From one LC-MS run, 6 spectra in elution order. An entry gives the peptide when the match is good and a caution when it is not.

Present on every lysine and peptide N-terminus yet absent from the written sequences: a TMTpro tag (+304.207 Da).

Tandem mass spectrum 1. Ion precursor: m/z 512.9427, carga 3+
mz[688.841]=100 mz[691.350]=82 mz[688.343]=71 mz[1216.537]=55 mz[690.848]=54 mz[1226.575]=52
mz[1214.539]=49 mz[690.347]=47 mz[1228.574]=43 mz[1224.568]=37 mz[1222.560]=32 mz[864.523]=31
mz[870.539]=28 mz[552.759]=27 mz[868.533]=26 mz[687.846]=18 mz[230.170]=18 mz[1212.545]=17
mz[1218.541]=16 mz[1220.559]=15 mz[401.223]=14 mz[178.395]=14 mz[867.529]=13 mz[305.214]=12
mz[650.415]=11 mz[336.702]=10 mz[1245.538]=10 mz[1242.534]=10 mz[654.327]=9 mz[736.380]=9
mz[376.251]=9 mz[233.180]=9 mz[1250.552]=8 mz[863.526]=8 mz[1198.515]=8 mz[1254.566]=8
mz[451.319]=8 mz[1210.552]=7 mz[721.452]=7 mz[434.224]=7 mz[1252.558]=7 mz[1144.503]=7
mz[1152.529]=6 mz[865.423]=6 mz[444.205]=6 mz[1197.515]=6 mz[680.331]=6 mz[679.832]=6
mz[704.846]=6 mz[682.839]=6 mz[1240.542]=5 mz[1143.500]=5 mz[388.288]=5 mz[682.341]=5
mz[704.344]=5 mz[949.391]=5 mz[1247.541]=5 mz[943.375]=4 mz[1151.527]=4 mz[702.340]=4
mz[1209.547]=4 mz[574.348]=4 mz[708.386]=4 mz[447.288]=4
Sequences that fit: unknown

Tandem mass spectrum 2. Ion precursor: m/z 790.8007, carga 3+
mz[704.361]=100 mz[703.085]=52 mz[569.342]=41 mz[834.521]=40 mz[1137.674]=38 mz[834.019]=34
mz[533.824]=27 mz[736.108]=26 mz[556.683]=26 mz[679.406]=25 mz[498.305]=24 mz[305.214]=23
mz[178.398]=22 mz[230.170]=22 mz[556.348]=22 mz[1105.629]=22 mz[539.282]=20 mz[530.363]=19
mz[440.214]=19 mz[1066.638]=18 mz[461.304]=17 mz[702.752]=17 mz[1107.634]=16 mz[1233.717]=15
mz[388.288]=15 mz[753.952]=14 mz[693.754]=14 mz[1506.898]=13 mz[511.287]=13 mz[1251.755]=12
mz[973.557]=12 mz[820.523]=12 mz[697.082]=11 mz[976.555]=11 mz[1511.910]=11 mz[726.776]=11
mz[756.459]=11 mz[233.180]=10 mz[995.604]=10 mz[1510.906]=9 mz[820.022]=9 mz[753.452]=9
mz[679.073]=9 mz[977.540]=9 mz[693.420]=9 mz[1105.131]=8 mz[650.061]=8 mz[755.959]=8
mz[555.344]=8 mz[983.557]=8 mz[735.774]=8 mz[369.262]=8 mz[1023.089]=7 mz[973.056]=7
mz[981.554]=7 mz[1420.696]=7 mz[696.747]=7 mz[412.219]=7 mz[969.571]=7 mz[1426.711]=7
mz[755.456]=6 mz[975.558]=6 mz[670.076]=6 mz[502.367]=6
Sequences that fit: {"KEEAAPKPPSSAVF": "likely"}
Assigned peaks:
- y7, 704.361
- b5^2, 569.342
- b7^2 isotope, 834.521
- b5, 1137.674
- b7^2, 834.019
- b4^2, 533.824
- b3^2, 498.305
- tag ion, 305.214
- int PPSSAV, 539.282
- int PPSSA, 440.214
- b4, 1066.638
- y9, 1233.717
- b3, 995.604
- b1^2, 369.262

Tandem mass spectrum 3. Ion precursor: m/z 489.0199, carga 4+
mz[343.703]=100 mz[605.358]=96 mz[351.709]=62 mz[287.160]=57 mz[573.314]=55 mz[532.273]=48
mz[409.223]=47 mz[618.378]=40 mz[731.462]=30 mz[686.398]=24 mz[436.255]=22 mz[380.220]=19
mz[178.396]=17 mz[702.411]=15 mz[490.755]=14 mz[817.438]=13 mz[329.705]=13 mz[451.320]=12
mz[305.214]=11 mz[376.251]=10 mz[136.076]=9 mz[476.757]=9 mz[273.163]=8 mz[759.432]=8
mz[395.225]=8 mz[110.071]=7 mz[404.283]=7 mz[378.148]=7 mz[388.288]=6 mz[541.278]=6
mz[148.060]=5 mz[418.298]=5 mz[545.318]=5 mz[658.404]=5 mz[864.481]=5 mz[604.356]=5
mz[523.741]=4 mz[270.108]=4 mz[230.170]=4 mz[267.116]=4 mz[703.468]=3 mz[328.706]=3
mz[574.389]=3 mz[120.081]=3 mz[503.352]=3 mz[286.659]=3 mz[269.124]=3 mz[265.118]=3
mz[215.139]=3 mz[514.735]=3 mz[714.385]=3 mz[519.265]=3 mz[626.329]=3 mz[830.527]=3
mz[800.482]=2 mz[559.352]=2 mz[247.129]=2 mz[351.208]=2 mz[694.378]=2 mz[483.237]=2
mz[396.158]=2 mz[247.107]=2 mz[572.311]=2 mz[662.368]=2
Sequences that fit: {"MHLMYTLGPD[Dehydrated]GK": "very likely"}
Molecular formula: C76[13C]14H143N17[15N]4O22S2
Bonds covered: 10 of 11
Protein match: H/ACA ribonucleoprotein complex subunit NOP10 (NOP10, Q6Q547)
Organism: Saccharomyces cerevisiae
Assigned peaks:
- b3^2, 343.703
- y3, 605.358
- y4^2, 351.709
- b2^2, 287.160
- b2, 573.314
- b6-18^2, 532.273
- b4^2, 409.223
- b3, 686.398
- b1, 436.255
- y5^2, 380.220
- y4, 702.411
- b5^2, 490.755
- b4, 817.438
- y1, 451.320
- tag ion, 305.214
- Y immonium, 136.076
- y5, 759.432
- H immonium, 110.071
- int MYT-18, 378.148
- b6^2, 541.278
- a2, 545.318
- a3, 658.404
- int YT, 265.118
- int TL, 215.139
- b8^2, 626.329
- int MYT, 396.158
- int YT-18, 247.107

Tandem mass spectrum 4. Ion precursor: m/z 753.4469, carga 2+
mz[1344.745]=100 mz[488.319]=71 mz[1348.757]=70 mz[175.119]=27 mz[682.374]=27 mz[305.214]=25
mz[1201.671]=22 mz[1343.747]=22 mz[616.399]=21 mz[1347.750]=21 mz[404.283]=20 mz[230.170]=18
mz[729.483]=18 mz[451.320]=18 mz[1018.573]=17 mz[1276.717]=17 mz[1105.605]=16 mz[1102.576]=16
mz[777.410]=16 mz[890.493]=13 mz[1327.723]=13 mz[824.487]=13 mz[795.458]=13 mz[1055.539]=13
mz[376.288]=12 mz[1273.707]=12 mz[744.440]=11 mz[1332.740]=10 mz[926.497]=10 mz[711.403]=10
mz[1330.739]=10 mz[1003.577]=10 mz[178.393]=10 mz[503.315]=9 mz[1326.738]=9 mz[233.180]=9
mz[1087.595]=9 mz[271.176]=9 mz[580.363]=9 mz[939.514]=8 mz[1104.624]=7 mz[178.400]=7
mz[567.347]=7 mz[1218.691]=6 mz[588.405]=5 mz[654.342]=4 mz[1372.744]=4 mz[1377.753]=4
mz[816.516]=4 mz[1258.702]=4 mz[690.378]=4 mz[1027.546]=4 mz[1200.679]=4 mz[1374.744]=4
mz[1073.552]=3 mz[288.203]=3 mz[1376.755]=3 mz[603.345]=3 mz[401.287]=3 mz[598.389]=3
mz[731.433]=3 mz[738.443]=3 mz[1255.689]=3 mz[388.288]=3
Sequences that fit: {"PTLISSDSIIR": "near certain"}
Molecular formula: C60[13C]7H117N15[15N]2O21
Bonds covered: 10 of 10
Protein match: Protein YGP1 (YGP1, P38616)
Organism: Saccharomyces cerevisiae
Assigned peaks:
- y4, 488.319
- y1, 175.119
- tag ion, 305.214
- b3, 616.399
- b4, 729.483
- b7, 1018.573
- b8, 1105.605
- y7, 777.410
- y8, 890.493
- prec-18^2, 744.440
- y9, 1003.577
- b2, 503.315
- b8-18, 1087.595
- y2-17, 271.176
- y10, 1104.624
- b9, 1218.691
- a3, 588.405
- b5, 816.516
- y6, 690.378
- b9-18, 1200.679
- y2, 288.203
- y5, 603.345
- y3, 401.287
- b3-18, 598.389

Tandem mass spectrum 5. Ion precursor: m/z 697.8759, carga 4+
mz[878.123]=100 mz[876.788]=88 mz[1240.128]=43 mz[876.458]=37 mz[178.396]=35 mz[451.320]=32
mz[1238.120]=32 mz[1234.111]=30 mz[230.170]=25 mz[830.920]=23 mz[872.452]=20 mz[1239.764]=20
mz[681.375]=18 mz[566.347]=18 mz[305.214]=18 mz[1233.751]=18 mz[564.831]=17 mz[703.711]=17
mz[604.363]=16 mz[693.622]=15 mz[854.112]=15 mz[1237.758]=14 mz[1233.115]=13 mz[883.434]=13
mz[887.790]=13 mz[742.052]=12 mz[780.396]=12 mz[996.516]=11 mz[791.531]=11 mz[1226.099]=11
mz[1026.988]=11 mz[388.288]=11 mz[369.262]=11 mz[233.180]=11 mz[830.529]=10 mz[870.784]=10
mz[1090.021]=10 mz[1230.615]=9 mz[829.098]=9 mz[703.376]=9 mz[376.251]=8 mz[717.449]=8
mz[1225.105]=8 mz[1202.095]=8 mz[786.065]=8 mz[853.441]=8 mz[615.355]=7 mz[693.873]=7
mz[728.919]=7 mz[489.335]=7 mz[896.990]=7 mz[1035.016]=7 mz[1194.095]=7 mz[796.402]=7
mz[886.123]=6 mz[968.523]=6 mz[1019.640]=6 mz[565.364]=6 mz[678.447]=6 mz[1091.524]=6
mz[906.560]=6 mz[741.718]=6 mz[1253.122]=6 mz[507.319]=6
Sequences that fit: not identified

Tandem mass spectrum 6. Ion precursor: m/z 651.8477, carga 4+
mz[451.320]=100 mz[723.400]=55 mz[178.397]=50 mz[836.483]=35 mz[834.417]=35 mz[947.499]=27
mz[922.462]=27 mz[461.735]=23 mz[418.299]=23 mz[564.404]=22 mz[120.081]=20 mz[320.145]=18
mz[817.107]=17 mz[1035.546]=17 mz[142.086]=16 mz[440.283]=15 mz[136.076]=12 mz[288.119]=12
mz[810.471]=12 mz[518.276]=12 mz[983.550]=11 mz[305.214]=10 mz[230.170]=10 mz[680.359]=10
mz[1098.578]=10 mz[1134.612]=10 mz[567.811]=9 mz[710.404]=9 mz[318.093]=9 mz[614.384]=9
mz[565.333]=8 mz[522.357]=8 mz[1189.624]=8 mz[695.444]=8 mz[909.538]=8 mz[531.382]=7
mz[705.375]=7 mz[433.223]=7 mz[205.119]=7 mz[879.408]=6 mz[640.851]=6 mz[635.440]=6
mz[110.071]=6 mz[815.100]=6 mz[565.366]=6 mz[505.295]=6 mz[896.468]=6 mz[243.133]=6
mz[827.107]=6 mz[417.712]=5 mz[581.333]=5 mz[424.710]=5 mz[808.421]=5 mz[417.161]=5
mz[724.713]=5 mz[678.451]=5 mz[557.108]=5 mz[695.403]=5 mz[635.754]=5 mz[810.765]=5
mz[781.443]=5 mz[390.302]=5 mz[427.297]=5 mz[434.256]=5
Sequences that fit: {"IM[Oxidation]DQGGLVSDDIMVN[Deamidated]MIK": "very likely"}
Molecular formula: C99[13C]14H192N22[15N]4O36S3
Bonds covered: 12 of 17
Protein match: Adenylate kinase (ADK1, P07170)
Organism: Saccharomyces cerevisiae
Assigned peaks:
- y1, 451.320
- b6, 922.462
- b1, 418.299
- y2, 564.404
- b7, 1035.546
- y4, 810.471
- tag ion, 305.214
- b3, 680.359
- b8, 1134.612
- int SDD, 318.093
- b2, 565.333
- y3, 695.444
- y5, 909.538
- b4, 808.421
- int VSDD, 417.161
- a1, 390.302

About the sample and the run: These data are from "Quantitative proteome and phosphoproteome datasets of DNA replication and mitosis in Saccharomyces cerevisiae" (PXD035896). This sample is of Saccharomyces cerevisiae origin. Cells harvested by centrifugation, rinsed with 20% TCA, digested, TMT-labelled and multiplexed; proteome and phosphopeptide-enriched fractions analysed on Orbitrap Fusion Lumos and Orbitrap Eclipse. Experimental condition: strain: W303; material: cells; genotype: wild type; medium: YEPD (yeast extract, peptone, glucose); method: TMT isobaric labelling. For digestion, trypsin was used. Precursor fragmentation: HCD.